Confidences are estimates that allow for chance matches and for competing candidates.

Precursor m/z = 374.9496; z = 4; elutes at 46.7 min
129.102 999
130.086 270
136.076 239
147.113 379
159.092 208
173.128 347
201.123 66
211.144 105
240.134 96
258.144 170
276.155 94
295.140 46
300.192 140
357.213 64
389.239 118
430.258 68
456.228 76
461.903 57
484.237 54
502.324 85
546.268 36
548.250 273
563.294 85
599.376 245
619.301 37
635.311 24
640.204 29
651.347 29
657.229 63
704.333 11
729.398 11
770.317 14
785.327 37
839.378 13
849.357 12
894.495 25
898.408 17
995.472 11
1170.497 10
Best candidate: KFAEMYQPLLEK (prob. 90%)
Bond coverage: 5 of 11 | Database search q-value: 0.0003 | Organism: Homo sapiens
What each peak is:
129.10	y(1)-H2O
130.09	y(1)-NH3
136.08	immonium Y
147.11	y(1)
258.14	y(2)-H2O
276.16	y(2)
300.19	y(5)++
389.24	y(3)
502.32	y(4)
546.27	b(9)-NH3++
599.38	y(5)
898.41	b(7)
995.47	b(8)

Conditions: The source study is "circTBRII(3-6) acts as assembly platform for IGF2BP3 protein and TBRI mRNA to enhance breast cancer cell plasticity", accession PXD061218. Sampled organism(s): Homo sapiens. Recorded for this sample: strain: MDA-MB-231; material: cell lysate; extract: RNA pull-down with biotinylated antisense probe, on-bead tryptic digest. Digestion: trypsin. Mass spectrometer: Orbitrap Exploris 480. Fragmentation method: HCD.